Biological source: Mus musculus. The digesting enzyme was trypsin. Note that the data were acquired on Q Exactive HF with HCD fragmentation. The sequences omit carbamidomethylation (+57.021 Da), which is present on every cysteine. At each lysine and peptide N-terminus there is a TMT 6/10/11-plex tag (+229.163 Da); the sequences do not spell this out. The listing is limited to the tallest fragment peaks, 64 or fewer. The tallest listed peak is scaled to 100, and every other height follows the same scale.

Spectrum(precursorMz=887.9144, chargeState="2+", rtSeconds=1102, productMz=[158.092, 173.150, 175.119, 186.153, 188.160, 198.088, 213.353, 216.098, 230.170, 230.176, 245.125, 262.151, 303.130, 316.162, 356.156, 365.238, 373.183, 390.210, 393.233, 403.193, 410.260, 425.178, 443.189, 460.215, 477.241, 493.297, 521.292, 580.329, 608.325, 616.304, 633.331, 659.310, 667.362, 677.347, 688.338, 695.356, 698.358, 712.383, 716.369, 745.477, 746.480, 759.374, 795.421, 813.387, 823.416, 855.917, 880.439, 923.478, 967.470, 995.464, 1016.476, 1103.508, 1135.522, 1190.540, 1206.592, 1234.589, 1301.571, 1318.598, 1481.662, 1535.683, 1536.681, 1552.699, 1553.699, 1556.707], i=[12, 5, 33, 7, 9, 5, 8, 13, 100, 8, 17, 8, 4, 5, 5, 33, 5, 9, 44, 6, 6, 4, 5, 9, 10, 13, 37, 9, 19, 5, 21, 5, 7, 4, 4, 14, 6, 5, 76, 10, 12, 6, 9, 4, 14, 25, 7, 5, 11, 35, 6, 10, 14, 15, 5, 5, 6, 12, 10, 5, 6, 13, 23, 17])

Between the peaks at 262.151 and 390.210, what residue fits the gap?
Spacing 128.059 -> glutamine (Q), residue mass 128.059.

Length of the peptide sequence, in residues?
14 residues long.

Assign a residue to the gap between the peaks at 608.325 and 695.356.
Here the gap is 87.031, a match for serine (S) with its residue mass of 87.032.

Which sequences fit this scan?
YQSSQGDM[Oxidation]GVSQSR
Probability: 0.99

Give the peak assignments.
158.092 y1-NH3, 175.119 y1, 198.088 internal-QS-H2O, 216.098 internal-QS, 230.170 tag ion, 245.125 y2-NH3, 262.151 y2, 303.130 internal-QSS, 365.238 a1, 373.183 y3-NH3, 390.210 y3, 393.233 b1, 460.215 y4-NH3, 477.241 y4, 493.297 a2, 521.292 b2, 580.329 a3, 608.325 b3, 616.304 y6-NH3, 633.331 y6, 667.362 a4, 677.347 b4-H2O, 695.356 b4, 716.369 y7-CH4SO, 795.421 a5, 823.416 b5, 855.917 precursor-CH4SO²⁺, 880.439 b6, 967.470 a7, 995.464 b7, 1016.476 y10-CH4SO, 1103.508 y11-CH4SO, 1135.522 b9-CH4SO, 1190.540 y12-CH4SO, 1234.589 b10-CH4SO, 1318.598 y13-CH4SO

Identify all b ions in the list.
b1, b2, b3, b4, b5, b6 and b7.

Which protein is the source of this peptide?
Protein TANC2 (Tanc2, A2A690), residues 1648 to 1661.